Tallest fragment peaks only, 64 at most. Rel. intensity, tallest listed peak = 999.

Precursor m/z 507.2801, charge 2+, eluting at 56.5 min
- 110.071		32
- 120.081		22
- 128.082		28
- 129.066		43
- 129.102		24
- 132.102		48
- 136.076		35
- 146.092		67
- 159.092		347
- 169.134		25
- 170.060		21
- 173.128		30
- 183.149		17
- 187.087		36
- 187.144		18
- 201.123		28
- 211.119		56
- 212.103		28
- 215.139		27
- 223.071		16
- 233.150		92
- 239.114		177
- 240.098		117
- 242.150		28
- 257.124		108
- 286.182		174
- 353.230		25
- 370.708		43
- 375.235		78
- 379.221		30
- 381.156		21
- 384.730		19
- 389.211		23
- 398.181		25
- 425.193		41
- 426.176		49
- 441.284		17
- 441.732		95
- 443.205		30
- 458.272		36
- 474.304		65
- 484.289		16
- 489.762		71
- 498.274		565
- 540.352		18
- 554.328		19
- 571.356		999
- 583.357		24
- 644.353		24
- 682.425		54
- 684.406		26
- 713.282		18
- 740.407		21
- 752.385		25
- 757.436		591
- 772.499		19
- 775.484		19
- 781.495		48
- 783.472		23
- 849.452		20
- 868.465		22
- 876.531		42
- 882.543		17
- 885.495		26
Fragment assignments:
  132.102 y1
  375.235 y3
  474.304 y4
  571.356 y5
  286.182 y5 2+
  757.436 y6
  379.221 y6 2+
  885.495 y7
  257.124 b2
  443.205 b3
  441.732 b7 2+
  201.123 y2-H2O
  554.328 y5-NH3
  740.407 y6-NH3
  370.708 y6-NH3 2+
  868.465 y7-NH3
  239.114 b2-H2O
  240.098 b2-NH3
  425.193 b3-H2O
  426.176 b3-NH3
  389.211 b6-H2O 2+
  498.274 parent-H2O 2+
  353.230 internal PVR
  159.092 imm W
Suggested sequence: QQWPVRSI (confidence 0.99)
Mods: none
Molecular formula: C46H72N14O12
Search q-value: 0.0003
Source protein: Exportin-6 (XPO6, Q96QU8)
Residues the ladder does not order: R6-S7
Apparently also in the isolation window: LQNKVVVTI (2+, m/z 507.32): y2 233.150, b2 242.150, b4 484.289, b5 583.357, b6 682.425, b7 781.495, b8 882.543

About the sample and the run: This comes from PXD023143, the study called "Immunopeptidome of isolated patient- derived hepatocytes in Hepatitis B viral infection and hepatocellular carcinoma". Organism of origin: Homo sapiens. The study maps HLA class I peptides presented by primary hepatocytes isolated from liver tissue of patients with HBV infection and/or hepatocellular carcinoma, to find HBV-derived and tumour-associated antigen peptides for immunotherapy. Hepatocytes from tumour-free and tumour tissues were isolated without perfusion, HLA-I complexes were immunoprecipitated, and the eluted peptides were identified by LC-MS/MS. The sample: extract: HLA-I bound peptides (immunoprecipitation). Protease digestion: not performed. Instrument and fragmentation method: Orbitrap Fusion Lumos, HCD.